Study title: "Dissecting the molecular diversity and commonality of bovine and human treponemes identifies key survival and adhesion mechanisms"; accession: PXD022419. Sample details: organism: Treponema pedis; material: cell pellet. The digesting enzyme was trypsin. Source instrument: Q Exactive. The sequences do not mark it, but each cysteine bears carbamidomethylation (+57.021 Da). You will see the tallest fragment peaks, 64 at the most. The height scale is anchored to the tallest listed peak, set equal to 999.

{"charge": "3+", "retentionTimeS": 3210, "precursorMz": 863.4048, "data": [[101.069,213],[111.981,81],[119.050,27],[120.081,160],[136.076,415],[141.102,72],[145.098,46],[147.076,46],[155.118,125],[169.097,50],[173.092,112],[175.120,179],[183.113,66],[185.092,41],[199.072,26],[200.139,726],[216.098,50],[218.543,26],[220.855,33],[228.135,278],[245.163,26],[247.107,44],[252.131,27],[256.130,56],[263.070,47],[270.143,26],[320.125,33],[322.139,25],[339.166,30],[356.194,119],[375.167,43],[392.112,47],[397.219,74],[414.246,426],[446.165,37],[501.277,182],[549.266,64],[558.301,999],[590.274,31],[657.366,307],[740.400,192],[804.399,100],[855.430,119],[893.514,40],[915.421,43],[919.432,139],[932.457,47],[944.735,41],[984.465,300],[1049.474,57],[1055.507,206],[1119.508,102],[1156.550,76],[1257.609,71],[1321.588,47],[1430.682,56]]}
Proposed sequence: NIQSGFDGIYTATTAEDM[Oxidation]VGSPAAR
Chance of being right: 0.99
Elemental formula: C109H170N30O41S; Calculated monoisotopic mass: 2587.1860 Da; Precursor error: +2.5 ppm; From protein: Endo-1,4-beta-xylanase (TPE_0521, S5ZKA9); Residues the ladder does not order: N1-I2, S4-I9, Y10-A12, A15-E16, P22-A24
Fragment ions: 558.30 y6 | 200.14 a2 | 414.25 y4 | 136.08 Y immonium | 657.37 y7 | 228.14 b2 | 101.07 Q immonium | 1055.51 y11-64 | 501.28 y5 | 175.12 y1 | 120.08 F immonium | 919.43 y9 | 855.43 y9-64 | 356.19 b3 | 173.09 internal-TA | 1119.51 y11 | 804.40 y8 | 397.22 y4-17 | 141.10 internal-PA-28 | 1257.61 y13-64 | 256.13 internal-SPA | 169.10 internal-PA | 216.10 internal-QS | 263.07 internal-DM[Oxidation] | 392.11 internal-EDM[Oxidation] | 1321.59 y13 | 932.46 b9 | 145.10 internal-TA-28 | 915.42 b9-17 | 185.09 internal-SP | 320.13 internal-GFD | 339.17 b3-17